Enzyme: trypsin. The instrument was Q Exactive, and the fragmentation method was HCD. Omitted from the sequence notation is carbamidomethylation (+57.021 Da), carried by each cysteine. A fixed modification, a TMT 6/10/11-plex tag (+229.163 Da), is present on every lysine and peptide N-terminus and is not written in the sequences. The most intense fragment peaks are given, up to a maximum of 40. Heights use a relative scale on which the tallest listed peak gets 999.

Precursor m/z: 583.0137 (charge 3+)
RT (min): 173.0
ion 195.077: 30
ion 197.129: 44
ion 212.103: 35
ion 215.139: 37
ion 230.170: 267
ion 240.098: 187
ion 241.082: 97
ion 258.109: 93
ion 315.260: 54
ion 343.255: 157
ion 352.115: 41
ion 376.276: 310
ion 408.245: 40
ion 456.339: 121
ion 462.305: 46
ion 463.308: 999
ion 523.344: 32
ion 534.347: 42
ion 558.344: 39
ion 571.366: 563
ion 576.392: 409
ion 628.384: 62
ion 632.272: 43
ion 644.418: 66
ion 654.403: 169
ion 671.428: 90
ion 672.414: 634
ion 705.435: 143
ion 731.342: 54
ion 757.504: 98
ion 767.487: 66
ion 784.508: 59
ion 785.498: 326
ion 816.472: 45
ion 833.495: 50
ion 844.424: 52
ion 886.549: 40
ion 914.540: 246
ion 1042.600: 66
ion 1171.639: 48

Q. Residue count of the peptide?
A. 11 residues long.

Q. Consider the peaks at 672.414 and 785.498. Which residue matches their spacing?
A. The match is leucine or isoleucine (L/I): gap 113.084, residue mass 113.084.

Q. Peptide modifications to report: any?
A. No.

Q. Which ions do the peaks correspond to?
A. y2 (463.31) | b4 (672.41) | b3 (571.37) | y3 (576.39) | b5 (785.50) | y1 (376.28) | whole tag (230.17) | b6 (914.54) | int. EQ-H2O (240.10) | b4-H2O (654.40) | b1 (343.26) | y4 (705.44) | b2 (456.34) | a5 (757.50) | int. EQ (258.11) | b5-H2O (767.49) | a4 (644.42) | b7 (1042.60) | a1 (315.26) | y5 (833.50) | b8 (1171.64) | y5-NH3 (816.47) | int. TL-H2O (197.13) | y5-H2O²⁺ (408.25) | a6 (886.55) | int. TL (215.14)

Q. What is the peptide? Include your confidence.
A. LLDTLEQEISK - 99%

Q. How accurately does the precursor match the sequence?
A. The error is +0.7 ppm relative to the theoretical m/z of 583.0133.